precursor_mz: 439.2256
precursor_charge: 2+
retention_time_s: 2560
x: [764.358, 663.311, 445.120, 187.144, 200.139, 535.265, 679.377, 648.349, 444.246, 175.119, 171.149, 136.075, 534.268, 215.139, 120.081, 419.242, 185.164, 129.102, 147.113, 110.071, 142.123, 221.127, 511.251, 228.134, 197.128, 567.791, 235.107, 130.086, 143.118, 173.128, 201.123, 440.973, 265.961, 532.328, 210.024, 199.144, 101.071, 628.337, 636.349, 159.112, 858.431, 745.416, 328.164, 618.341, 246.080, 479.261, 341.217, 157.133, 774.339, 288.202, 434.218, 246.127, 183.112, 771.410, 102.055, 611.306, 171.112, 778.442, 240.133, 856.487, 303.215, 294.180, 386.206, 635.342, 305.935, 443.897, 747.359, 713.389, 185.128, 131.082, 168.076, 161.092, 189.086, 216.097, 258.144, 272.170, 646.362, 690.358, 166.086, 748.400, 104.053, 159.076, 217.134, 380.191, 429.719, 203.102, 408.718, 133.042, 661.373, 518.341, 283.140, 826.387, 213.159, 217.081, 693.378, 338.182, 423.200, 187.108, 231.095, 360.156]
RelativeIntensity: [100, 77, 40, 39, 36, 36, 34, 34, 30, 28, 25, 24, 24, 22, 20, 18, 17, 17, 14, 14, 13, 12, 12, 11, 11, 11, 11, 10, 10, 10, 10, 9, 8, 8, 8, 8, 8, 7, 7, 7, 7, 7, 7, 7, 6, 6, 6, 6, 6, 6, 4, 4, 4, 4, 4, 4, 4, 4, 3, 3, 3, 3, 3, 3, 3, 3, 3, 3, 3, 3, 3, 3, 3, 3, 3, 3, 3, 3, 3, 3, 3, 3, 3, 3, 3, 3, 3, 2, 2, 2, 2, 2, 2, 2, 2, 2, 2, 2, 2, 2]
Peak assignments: 175.119 (y1 +R); 288.202 (y2 +L); 419.242 (y3 +M); 534.268 (y4 +D); 663.311 (y5 +E); 764.358 (y6 +T); 215.139 (b2 +IT); 197.128 (b2-H2O); 187.144 (a2); 360.156 (int DML); 102.055 (immonium E); 104.053 (immonium M)
Best hit: ITEDMLR [almost certain, 99%]
Formula: C36H64N10O13S
Theoretical neutral mass: 876.4375 Da
Bonds covered: 6 of 6
Protein: RNA-binding protein 39 (Rbm39, Q5BJP4)
Observed mass: 876.437 Da
Specificity: one end was not made by the enzyme

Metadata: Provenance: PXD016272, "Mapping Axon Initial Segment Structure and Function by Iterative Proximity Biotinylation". Source species: Rattus norvegicus. Recorded for this sample: strain: Sprague-Dawley; material: primary hippocampal neurons; extract: streptavidin pull-down of biotinylated proteins. The digesting enzyme was trypsin. Dissociation method: HCD.